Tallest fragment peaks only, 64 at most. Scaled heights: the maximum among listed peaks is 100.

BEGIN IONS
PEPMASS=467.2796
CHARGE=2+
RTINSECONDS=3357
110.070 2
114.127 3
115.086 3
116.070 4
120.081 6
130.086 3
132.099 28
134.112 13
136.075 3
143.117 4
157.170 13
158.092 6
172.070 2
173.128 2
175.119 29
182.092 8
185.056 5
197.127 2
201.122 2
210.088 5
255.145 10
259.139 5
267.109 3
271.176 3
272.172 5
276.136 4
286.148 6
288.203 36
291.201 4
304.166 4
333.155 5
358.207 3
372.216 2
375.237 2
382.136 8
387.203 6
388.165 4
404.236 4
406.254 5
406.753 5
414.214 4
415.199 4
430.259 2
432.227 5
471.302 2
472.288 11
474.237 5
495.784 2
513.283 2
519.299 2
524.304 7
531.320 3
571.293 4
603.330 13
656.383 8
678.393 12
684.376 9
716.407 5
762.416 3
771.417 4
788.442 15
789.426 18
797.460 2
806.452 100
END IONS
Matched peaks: F immonium 120.08, y(1)-NH3+ 158.09, y(1)+ 175.12, y(2)-NH3+ 259.14, int FGV 304.17, int QFG 333.16, y(3)-NH3+ 358.21, y(3)+ 375.24, int QFGV 432.23, y(5)+ 531.32, y(6)+ 678.39, y(7)-H2O+ 788.44, y(7)-NH3+ 789.43, y(7)+ 806.45
Sequences that fit: {"[+28.0313]-VQFGVVTR": "90%"}
PTMs: dimethylation on the N-terminus | Chemical formula: C43H72N12O11 | Precursor error: +0.3 ppm | Intensity explained: 42% | Bond coverage: 5 of 7 | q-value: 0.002 | Observed mass: 932.545 Da

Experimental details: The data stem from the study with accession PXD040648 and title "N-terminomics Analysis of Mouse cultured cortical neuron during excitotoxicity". Sample: Mus musculus. Recorded for this sample: strain: C57BL/6; material: primary cortical neurons (embryonic, 7 days in vitro); medium: neurobasal medium with B27; extract: N-terminal peptide enrichment (TAILS); fraction: fraction 1. Protease used: trypsin. Instrument: LTQ Orbitrap (fragmentation by HCD).